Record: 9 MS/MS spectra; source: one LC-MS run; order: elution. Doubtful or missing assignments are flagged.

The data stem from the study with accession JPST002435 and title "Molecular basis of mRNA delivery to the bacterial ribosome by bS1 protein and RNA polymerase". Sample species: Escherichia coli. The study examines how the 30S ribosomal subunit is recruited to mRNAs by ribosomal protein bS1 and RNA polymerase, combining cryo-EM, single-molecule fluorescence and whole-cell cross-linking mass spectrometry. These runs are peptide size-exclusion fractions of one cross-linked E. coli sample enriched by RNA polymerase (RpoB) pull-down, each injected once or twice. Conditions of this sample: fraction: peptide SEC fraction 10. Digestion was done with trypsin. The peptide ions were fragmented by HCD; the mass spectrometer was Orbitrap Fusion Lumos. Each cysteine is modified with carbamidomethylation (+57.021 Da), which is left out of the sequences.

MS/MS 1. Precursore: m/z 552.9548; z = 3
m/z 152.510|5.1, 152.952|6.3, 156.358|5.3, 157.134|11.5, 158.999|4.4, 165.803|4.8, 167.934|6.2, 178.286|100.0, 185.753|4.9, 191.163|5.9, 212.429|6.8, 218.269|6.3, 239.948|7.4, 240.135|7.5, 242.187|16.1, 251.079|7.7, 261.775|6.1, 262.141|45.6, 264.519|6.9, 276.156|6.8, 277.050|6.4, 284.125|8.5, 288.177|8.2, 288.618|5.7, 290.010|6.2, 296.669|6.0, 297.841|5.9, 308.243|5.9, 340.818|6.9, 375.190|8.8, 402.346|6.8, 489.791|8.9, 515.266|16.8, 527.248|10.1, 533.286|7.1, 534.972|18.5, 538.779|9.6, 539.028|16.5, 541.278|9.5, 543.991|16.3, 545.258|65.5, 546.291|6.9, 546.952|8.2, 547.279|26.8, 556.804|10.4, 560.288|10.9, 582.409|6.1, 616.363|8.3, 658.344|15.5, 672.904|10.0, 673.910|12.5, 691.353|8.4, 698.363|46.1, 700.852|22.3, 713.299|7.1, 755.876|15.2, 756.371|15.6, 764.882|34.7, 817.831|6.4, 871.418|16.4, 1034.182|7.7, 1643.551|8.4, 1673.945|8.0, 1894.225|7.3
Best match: KQVE(me)EAGDKLPADDK
Probability correct: 0.45
Next best: KQVEE(me)AGDKLPADDK, probability 0.45
Too few site-determining ions to place the modification firmly.
Peak labels for the leading candidate: b2-17 at 240.135, internal KL at 242.187, y2 at 262.141, internal PAD at 284.125, y10(2+) at 515.266, y5-18 at 527.248, y5 at 545.258, p-18(3+) at 546.952, p-17(3+) at 547.279, b10(2+) at 556.804, y6 at 658.344, b13(2+) at 698.363, y13(2+) at 700.852, b14(2+) at 755.876, y14-17(2+) at 756.371, y14(2+) at 764.882, b8 at 871.418

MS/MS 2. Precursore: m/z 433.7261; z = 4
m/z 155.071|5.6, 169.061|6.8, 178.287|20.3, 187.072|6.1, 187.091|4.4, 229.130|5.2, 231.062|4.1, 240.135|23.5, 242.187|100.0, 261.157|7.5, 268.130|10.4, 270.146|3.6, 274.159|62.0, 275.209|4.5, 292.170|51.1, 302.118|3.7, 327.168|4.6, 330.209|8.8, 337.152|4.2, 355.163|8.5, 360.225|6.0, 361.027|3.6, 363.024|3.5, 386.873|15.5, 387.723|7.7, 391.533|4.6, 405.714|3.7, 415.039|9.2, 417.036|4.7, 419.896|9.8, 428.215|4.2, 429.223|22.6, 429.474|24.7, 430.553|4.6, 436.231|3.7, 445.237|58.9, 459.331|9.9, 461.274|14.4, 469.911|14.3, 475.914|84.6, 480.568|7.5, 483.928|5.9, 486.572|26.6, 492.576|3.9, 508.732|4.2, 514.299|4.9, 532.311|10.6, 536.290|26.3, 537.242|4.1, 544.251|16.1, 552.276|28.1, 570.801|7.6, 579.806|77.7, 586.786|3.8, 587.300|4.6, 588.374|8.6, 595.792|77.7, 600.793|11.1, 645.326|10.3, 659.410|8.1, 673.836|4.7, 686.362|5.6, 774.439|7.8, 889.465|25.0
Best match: not identified

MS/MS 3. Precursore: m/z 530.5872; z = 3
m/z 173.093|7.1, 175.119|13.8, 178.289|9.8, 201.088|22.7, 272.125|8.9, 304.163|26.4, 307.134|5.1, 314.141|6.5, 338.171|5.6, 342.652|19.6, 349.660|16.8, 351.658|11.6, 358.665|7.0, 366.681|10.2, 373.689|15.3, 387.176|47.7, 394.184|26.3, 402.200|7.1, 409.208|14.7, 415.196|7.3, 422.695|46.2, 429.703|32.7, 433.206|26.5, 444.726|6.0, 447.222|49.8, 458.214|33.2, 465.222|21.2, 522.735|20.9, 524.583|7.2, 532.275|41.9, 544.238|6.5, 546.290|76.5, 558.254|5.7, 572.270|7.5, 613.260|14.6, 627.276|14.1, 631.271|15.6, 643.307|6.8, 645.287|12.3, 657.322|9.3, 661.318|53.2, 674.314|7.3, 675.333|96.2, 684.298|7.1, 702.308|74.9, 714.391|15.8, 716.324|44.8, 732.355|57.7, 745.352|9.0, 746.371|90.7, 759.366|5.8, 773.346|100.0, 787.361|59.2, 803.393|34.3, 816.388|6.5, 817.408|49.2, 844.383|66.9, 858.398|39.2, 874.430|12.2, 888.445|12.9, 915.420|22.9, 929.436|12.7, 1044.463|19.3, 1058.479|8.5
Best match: REEESAAAAEVE(me)ER
Probability correct: 0.80
Next best: REEESAAAAEVEE(me)R, probability 0.10
Too few site-determining ions to place the modification firmly.
Peak labels for the leading candidate: internal AE-28 at 173.093, y1 at 175.119, internal AE at 201.088, internal AAE at 272.125, y2 at 304.163, b5-18(2+) at 307.134, y5(2+) at 338.171, b6-18(2+) at 342.652, b6(2+) at 351.658, y6(2+) at 373.689, b7(2+) at 387.176, y7(2+) at 409.208, b3 at 415.196, b8(2+) at 422.695, y8(2+) at 444.726, y3 at 447.222, b9(2+) at 458.214, b10(2+) at 522.735, p-18(3+) at 524.583, b4 at 544.238, y4 at 546.290, b11(2+) at 572.270, b5-18 at 613.260, b5 at 631.271, y5-18 at 657.322, a6 at 674.314, y5 at 675.333, b6-18 at 684.298, b6 at 702.308, a7 at 745.352, y6 at 746.371, b7 at 773.346, a8 at 816.388, y7 at 817.408, b8 at 844.383, y8 at 888.445, b9 at 915.420, b10 at 1044.463

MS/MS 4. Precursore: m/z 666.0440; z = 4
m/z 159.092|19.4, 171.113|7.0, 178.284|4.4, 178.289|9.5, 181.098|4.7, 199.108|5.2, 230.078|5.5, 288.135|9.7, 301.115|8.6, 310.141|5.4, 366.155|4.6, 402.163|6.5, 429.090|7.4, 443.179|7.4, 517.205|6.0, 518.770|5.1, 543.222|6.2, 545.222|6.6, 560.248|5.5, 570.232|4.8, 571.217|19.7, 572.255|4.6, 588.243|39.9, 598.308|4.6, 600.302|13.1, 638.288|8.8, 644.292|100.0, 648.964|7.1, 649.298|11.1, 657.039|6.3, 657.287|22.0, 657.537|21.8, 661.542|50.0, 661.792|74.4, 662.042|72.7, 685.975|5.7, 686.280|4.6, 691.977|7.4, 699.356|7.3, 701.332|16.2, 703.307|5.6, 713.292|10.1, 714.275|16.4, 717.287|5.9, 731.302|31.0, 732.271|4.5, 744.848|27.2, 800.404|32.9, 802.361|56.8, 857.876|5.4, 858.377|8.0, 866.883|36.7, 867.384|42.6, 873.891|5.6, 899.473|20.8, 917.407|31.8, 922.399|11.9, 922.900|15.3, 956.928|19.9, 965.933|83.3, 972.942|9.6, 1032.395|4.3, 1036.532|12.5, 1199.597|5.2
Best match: WTDNAE(me)PTEDSSDYHVTTSQHAR
Probability correct: 0.90
Next best: n/a
Peak labels: Imm-W at 159.092, internal PT-28 at 171.113, internal PT-18 at 181.098, internal PT at 199.108, internal DN at 230.078, b2 at 288.135, internal DNA at 301.115, internal TDNA at 402.163, internal PTED at 443.179, b4 at 517.205, y9(2+) at 518.770, a5 at 560.248, b5-18 at 570.232, b5-17 at 571.217, b5 at 588.243, y5 at 598.308, y10(2+) at 600.302, y17(3+) at 644.292, y11-17(2+) at 649.298, p-18(4+) at 661.542, p-17(4+) at 661.792, p-17(4+) M+1 at 662.042, y18(3+) at 691.977, y6 at 699.356, y12(2+) at 701.332, a6 at 703.307, b6-18 at 713.292, b6-17 at 714.275, b6 at 731.302, y13(2+) at 744.848, y7 at 800.404, y14(2+) at 802.361, y15-18(2+) at 857.876, y15-17(2+) at 858.377, y15(2+) at 866.883, y15(2+) M+1 at 867.384, y8 at 899.473, y16(2+) at 917.407, y17-18(2+) at 956.928, y17(2+) at 965.933, y9 at 1036.532, y10 at 1199.597

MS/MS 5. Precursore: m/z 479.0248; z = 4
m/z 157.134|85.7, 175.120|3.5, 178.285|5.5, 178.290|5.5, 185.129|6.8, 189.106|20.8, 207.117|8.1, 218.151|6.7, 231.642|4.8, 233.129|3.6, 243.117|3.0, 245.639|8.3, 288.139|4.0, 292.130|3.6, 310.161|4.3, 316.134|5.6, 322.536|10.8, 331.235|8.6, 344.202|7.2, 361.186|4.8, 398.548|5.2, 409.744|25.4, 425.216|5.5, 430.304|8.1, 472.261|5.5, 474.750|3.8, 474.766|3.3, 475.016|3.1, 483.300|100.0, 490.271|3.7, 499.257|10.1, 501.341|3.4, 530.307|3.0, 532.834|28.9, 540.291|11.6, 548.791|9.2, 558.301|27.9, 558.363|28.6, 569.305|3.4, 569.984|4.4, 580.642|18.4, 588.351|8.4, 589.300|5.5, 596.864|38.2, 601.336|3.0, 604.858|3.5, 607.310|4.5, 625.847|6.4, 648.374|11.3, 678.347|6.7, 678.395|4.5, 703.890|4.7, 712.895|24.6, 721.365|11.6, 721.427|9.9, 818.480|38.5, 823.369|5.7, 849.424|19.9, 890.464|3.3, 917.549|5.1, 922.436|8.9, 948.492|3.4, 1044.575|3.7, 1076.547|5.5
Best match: RVGGSTYQVPVE(me)VRPVR
Probability correct: 0.25
Next best: RVGGSTYQVPVEVR(me)PVR, probability 0.10
Too few site-determining ions to place the modification firmly.
Peak labels for the leading candidate: y1 at 175.120, y8(3+) at 322.536, b7(2+) at 361.186, b8(2+) at 425.216, b9(2+) at 474.750, p-17(4+) at 474.766, p-17(4+) M+1 at 475.016, y8(2+) at 483.300, a6 at 530.307, y9(2+) at 532.834, b6-18 at 540.291, b6 at 558.301, y10-17(2+) at 588.351, y10(2+) at 596.864, y11(2+) at 678.395, b7 at 721.365, b8 at 849.424, b9 at 948.492

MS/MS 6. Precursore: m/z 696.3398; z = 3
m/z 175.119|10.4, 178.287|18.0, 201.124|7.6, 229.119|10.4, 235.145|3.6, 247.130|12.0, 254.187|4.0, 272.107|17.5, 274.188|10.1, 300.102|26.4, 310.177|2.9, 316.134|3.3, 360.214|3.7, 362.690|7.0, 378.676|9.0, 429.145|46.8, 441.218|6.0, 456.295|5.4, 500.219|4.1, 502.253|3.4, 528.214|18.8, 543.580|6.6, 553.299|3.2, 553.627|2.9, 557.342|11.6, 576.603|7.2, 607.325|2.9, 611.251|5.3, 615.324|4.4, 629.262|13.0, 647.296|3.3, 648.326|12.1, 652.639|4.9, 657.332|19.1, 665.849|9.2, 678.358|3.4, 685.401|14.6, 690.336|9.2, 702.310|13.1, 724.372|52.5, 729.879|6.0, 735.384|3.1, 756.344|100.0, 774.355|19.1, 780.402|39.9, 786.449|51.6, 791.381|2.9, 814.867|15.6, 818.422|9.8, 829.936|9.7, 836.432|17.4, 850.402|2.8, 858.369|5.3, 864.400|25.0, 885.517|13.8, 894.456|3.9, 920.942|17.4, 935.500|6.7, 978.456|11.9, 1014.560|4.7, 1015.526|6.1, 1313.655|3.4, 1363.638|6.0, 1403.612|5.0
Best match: VYAGN(-nh3)EHNHAAQQPQVLDI
Probability correct: 0.15
Next best: VYAGNEHN(-nh3)HAAQQPQVLDI, probability 0.15; VYAGNEHNHAAQ(-nh3)QPQVLDI, probability 0.05; VYAGNEHNHAAQQ(-nh3)PQVLDI, probability 0.05
Too few site-determining ions to place the modification firmly.
Peak labels for the leading candidate: y2-18 at 229.119, a2 at 235.145, y2 at 247.130, y3 at 360.214, p-18(3+) at 690.336, b13(2+) at 702.310, b15(2+) at 814.867, b16(2+) at 864.400, b17(2+) at 920.942, b18(2+) at 978.456, b13 at 1403.612

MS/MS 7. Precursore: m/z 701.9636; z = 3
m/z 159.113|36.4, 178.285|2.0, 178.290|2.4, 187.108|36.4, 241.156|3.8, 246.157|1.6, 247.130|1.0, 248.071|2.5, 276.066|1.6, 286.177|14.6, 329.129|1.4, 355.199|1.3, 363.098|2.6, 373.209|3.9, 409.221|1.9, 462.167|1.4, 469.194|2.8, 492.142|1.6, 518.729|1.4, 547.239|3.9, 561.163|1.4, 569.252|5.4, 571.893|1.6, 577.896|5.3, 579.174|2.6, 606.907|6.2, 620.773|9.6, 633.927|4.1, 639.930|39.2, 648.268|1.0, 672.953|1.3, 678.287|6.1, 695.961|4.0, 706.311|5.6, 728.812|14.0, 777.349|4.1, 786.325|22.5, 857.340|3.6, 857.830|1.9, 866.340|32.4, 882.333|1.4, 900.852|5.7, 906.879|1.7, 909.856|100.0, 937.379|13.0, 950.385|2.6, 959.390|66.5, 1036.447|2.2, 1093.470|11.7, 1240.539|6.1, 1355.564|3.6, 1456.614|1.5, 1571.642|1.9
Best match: SVVSCDTDFGVCAHCYGR(me)
Probability correct: 0.90
Next best: n/a
Peak labels: a2 at 159.113, b2 at 187.108, y2 at 246.157, internal SC at 248.071, internal CD at 276.066, b3 at 286.177, b4-18 at 355.199, internal SCD at 363.098, b4 at 373.209, y3 at 409.221, internal VSCD at 462.167, y7(2+) at 469.194, internal CDTD at 492.142, y8(2+) at 518.729, y9(2+) at 547.239, y4 at 569.252, y15(3+) at 606.907, y10(2+) at 620.773, y16(3+) at 639.930, b6 at 648.268, y17(3+) at 672.953, y11(2+) at 678.287, p-18(3+) at 695.961, y5 at 706.311, y12(2+) at 728.812, y6 at 777.349, y13(2+) at 786.325, y14-18(2+) at 857.340, y14-17(2+) at 857.830, y14(2+) at 866.340, y15-18(2+) at 900.852, y15(2+) at 909.856, y7 at 937.379, y16-18(2+) at 950.385, y16(2+) at 959.390, y8 at 1036.447, y9 at 1093.470, y10 at 1240.539, y11 at 1355.564, y12 at 1456.614, y13 at 1571.642

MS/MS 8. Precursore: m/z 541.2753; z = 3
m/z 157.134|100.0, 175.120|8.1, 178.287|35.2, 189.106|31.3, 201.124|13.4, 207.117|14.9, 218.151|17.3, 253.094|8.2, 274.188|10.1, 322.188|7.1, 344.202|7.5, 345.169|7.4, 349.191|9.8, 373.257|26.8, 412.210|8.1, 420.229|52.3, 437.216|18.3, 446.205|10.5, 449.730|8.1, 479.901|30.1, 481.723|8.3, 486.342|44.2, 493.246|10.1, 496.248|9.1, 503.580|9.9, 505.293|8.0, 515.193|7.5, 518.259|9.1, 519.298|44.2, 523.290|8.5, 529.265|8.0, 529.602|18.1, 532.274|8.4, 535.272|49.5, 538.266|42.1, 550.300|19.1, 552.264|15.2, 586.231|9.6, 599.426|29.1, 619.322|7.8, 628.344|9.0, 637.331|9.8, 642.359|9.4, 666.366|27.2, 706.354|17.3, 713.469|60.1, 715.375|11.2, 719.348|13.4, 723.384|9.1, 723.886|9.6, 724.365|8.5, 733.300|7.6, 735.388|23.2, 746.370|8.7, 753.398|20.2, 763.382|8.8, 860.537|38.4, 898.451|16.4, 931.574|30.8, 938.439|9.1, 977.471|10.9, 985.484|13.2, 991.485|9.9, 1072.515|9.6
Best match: IAHDISSYS(-h2o)FVAMAK
Probability correct: 0.70
Next best: n/a
Peak labels: a2 at 157.134, y2-17 at 201.124, y2 at 218.151, internal HD at 253.094, b3 at 322.188, y3 at 349.191, y4 at 420.229, b4 at 437.216, y8(2+) at 449.730, y13(3+) at 479.901, y9(2+) at 493.246, y14(3+) at 503.580, y5 at 519.298, p-18(3+) at 535.272, b5 at 550.300, b10(2+) at 552.264, b6-18 at 619.322, b6 at 637.331, y6 at 666.366, b7-18 at 706.354, y13(2+) at 719.348, b7 at 724.365, y7 at 735.388, y8 at 898.451, b9-18 at 938.439, y9 at 985.484, y10 at 1072.515

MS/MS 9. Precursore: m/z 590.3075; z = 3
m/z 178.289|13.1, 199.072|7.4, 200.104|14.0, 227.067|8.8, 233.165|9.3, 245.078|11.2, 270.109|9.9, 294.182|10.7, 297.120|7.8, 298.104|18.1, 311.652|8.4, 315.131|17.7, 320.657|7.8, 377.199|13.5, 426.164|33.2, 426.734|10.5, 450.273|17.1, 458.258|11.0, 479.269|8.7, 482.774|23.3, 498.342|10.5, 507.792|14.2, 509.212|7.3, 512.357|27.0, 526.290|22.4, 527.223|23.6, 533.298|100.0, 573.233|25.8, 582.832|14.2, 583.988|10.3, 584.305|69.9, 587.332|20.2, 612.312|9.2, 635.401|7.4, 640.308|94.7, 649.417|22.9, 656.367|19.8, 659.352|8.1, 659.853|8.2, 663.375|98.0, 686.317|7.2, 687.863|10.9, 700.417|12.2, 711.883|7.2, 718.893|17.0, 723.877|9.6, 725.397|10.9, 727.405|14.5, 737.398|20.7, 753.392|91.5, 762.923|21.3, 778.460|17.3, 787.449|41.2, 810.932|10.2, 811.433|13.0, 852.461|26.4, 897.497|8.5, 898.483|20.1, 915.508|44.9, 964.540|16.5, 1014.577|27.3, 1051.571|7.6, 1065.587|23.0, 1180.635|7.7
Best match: EDAQFITWE(me)HPLIR
Probability correct: 0.70
Next best: EDAQFITWEHPLIR(me), probability 0.15
Too few site-determining ions to place the modification firmly.
Peak labels for the leading candidate: b2-18 at 227.067, b2 at 245.078, b3-18 at 298.104, internal DAQ at 315.131, b4-18 at 426.164, y7(2+) at 482.774, y4 at 498.342, y8(2+) at 533.298, b5-18 at 573.233, p-18(3+) at 584.305, y5 at 635.401, y10(2+) at 663.375, b6-18 at 686.317, y11-17(2+) at 718.893, y11(2+) at 727.405, y12(2+) at 762.923, y6 at 778.460, y13-18(2+) at 811.433, y7 at 964.540, y8 at 1065.587